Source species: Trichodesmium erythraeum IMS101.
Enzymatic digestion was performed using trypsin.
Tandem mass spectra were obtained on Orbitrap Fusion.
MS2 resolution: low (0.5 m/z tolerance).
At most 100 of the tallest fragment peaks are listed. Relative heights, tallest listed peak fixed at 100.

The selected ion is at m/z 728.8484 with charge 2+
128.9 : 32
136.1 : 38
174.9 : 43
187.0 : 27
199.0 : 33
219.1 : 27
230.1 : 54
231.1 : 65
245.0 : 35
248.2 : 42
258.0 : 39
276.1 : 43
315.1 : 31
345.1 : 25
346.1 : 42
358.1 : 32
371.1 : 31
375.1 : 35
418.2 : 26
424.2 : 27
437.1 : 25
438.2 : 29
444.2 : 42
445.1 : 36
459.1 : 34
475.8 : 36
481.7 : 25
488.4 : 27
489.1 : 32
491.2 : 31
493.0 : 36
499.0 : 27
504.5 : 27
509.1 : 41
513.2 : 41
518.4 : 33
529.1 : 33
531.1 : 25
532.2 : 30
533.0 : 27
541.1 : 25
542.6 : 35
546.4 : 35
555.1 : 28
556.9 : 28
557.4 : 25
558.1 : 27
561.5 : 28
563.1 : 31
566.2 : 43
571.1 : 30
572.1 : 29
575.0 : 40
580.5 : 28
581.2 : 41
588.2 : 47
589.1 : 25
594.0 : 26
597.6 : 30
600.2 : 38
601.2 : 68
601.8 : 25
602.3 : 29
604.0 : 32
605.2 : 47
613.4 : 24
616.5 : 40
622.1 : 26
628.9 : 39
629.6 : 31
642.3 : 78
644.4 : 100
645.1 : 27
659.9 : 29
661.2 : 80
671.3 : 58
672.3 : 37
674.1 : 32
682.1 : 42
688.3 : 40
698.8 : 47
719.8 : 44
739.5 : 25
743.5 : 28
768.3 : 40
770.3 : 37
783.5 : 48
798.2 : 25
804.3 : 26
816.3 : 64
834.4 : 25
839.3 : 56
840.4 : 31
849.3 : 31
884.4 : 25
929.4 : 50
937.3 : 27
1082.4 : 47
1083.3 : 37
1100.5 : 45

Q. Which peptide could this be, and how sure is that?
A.
* QFVNEAYNC[Carbamidomethyl]ALK | 99%

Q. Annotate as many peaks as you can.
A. {"839.3": "y7", "1082.4": "y9", "605.2": "y5", "719.8": "p-18^2", "276.1": "b2", "248.2": "a2", "768.3": "y6", "258.0": "b2-18", "600.2": "b5-18", "136.1": "immonium Y", "1083.3": "y9+i", "375.1": "b3", "489.1": "b4", "840.4": "y7+i", "491.2": "y4", "834.4": "b7-18"}

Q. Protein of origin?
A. histidine kinase (Tery_1644, Q115A6), residues 60 to 71.